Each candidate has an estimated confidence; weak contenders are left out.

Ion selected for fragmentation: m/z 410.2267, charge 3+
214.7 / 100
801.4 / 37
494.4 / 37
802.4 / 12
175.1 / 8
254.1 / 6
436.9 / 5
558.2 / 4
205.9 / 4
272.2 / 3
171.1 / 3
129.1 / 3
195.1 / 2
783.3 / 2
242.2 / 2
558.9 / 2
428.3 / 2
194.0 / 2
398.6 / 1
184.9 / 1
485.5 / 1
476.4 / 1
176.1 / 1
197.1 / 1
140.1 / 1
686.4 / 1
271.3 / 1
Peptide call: IKDTVEDPRR
Chance of being right: 0.99
Elemental formula: C51H89N17O18 | Monoisotopic mass: 1227.6571 Da | Error: +0.9 ppm | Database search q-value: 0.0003 | Protein match: dihydrolipoyllysine-residue succinyltransferase (KIW84_020321, A0A9D4Y522) | Residues: 444-453
Annotation: y3 2+ (214.7); b7 (801.4); y8 2+ (494.4); b7 13C (802.4); y1 (175.1); y7 2+ (436.9); y9 2+ (558.2); y4 2+ (272.2); b7-H2O (783.3); b6 (686.4)

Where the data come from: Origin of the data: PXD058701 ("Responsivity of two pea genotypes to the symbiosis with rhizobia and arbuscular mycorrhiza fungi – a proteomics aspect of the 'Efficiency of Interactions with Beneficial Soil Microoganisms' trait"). Organism: Lathyrus oleraceus. The study compares root proteome responses of a highly symbiotically responsive pea genotype (k-8274) and a low-responsive genotype (k-3358) grown in non-sterile soil. Plants were left uninoculated, given mineral nitrogen, inoculated with rhizobia, or co-inoculated with rhizobia and arbuscular mycorrhizal fungi, and roots were harvested after four weeks. This deposit holds only a subset of runs (control and rhizobia plus AMF). Roots ground frozen, phenol extraction with methanol/ammonium acetate precipitation, TCEP/iodoacetamide, trypsin digestion, C18 stage-tip cleanup; label-free nanoLC (PepMap C18) DDA on LTQ-Orbitrap XL. Sample conditions: strain: k-3358 (low responsive); material: root; treatment: non-inoculated control; time: 4 weeks growth; medium: non-sterile soil. The digestion used trypsin. Fragmentation type: CID. Expect fragment mass errors of up to 0.5 m/z.